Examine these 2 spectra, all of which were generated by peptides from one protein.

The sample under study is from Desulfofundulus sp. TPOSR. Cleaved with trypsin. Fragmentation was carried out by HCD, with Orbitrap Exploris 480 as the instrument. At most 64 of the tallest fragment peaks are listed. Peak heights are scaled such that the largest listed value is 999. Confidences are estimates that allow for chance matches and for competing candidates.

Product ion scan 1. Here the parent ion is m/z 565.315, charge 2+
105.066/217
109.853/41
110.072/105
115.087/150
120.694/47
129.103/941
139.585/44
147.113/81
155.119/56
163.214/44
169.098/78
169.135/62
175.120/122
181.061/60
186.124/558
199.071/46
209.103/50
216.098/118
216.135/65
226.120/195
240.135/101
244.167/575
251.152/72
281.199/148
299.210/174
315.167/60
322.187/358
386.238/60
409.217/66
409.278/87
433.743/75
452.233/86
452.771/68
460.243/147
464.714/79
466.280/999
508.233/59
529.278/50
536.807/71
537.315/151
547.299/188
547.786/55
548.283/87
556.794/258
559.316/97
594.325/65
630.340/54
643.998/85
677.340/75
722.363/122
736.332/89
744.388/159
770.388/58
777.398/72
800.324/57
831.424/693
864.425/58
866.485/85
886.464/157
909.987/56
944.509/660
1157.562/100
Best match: GKISNAVSEPK, high
Peaks accounted for:
y_1-H2O	129.103
y_1	147.113
b_2-NH3	169.098
b_2	186.124
y_2	244.167
b_3-H2O	281.199
b_3	299.210
internal ISN	315.167
b_4	386.238
y_4	460.243
y_10^2+	536.807
p-NH3^2+	556.794
y_5	559.316
y_6	630.340
y_7	744.388
y_8	831.424
b_9	886.464
y_9	944.509

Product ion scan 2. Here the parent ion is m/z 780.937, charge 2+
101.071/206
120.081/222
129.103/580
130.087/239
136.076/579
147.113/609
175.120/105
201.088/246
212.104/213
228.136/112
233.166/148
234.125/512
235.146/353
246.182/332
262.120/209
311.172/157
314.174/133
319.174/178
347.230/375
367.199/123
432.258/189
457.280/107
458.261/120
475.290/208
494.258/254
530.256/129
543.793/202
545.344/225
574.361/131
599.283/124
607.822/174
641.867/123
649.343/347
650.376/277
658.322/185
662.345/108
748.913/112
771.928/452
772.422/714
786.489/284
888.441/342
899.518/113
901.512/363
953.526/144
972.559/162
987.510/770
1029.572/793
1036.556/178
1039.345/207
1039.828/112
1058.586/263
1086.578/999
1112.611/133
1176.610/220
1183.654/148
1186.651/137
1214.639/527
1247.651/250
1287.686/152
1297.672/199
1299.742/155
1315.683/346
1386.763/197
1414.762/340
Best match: NFPRFPEVVQTVK, high
Peaks accounted for:
immonium Q	101.071
immonium F	120.081
y_1-H2O	129.103
y_1-NH3	130.087
y_1	147.113
internal VQ	228.136
a_2	234.125
y_2	246.182
b_2	262.120
y_3	347.230
y_4-H2O	457.280
y_4-NH3	458.261
y_4	475.290
b_8^2+	494.258
b_9^2+	543.793
y_5	574.361
b_10^2+	607.822
y_11-NH3^2+	641.867
b_11-H2O^2+	649.343
y_11^2+	650.376
b_5	662.345
p-H2O^2+	771.928
p-NH3^2+	772.422
b_7	888.441
y_8	899.518
b_8	987.510
y_9-NH3	1029.572
a_9	1058.586
b_9	1086.578
b_10	1214.639
a_11	1287.686
b_11-H2O	1297.672
y_11	1299.742
b_11	1315.683
a_12	1386.763
b_12	1414.762

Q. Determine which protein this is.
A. Dissimilatory sulfite reductase beta subunit (SAMN02745219_00873, A0A1M6DA33, Desulfofundulus thermosubterraneus).

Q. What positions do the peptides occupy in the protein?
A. GKISNAVSEPK (287-297), NFPRFPEVVQTVK (309-321).

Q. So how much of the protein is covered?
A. The sequence coverage is 24 of 395 residues, equal to 6%.